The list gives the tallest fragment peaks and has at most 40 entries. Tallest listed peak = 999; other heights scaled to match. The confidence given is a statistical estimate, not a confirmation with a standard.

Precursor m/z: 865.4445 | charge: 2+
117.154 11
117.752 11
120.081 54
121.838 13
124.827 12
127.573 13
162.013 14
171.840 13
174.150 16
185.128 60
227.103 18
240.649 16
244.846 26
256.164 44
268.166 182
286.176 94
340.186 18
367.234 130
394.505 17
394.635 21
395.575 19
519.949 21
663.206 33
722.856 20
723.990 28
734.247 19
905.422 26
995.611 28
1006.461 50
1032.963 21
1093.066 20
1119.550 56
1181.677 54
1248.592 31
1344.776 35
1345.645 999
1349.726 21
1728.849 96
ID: ALTVPELTQQMFDAR(+10.01)
How sure: confident
PTMs: a heavy SILAC label on R15
Formula: C69[13C]6H122N16[15N]4O24S
Bonds covered: 8 of 14
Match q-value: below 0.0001
Protein: Tubulin beta-6 chain (TUBB6, Q9BUF5)
Protein positions: 283-297
Neutral mass: 1728.874 Da
Order taken from the database: A1-L2, Q9-D13, A14-R15
Identified fragments:
- 120.081: immonium F
- 185.128: b2
- 227.103: int. PE
- 256.164: y2
- 268.166: b3-H2O
- 286.176: b3
- 340.186: int. PEL
- 367.234: b4-H2O
- 722.856: y12^2
- 905.422: y7
- 1006.461: y8
- 1119.550: y9
- 1248.592: y10
- 1345.645: y11

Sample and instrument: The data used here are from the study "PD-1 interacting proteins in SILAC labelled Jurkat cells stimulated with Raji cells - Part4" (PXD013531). The sample was taken from Homo sapiens. Experimental condition: strain: Jurkat T cells with heavy-labelled Raji B cells; material: PD-1-OST affinity-purified complexes from cell lysate; extract: Strep-Tactin affinity purification. The protease used was trypsin. MS used: Orbitrap Fusion Lumos. The software merged each recognised isotope cluster into one peak at charge 1.